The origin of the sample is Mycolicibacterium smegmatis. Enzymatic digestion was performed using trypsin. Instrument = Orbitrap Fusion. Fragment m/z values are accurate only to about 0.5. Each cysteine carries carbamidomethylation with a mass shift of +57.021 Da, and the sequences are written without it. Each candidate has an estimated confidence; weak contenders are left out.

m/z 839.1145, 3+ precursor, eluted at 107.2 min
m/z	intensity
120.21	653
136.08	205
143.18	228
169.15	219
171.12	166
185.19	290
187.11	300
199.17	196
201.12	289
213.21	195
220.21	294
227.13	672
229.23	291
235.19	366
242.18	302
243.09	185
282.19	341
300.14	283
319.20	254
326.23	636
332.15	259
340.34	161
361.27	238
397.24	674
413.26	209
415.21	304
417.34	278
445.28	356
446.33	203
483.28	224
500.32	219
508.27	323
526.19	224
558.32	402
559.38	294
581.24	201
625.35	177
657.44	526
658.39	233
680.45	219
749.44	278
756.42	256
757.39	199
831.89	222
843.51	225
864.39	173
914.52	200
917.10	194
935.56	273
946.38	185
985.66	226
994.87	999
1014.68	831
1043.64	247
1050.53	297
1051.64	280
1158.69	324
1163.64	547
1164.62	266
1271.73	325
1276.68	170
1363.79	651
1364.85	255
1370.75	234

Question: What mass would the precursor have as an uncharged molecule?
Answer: Subtract 1.00728 from the m/z and multiply the result by 3: 2514.322 Da.

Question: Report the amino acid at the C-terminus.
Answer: R, that is, arginine.

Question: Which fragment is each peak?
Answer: 994.87 y18++, 397.24 b4-H2O, 120.21 Imm-F, 1363.79 y12, 1163.64 y10, 282.19 b3-H2O, 415.21 b4, 187.11 b2, 1050.53 y9, 300.14 b3, 417.34 y3-H2O, 749.44 y6, 935.56 y8, 1164.62 y10 13C, 1364.85 y12 13C, 985.66 y18-H2O++, 526.19 y14+++ or y9++, 831.89 y15++, 500.32 a5, 169.15 b2-H2O, 946.38 y17++, 625.35 b6, 864.39 y7, 1276.68 y11

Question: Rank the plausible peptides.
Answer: EGLDLPEVSLVSILDADKEGFLR, 0.99

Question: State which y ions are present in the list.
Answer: y6, y7, y8, y9, y10, y11, y12, y15, y17 and y18.

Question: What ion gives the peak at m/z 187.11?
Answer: The peak at m/z 187.11 belongs to b2, i.e. the first 2 residues (EG), charge 1+.

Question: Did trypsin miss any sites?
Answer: 1 missed, following K18.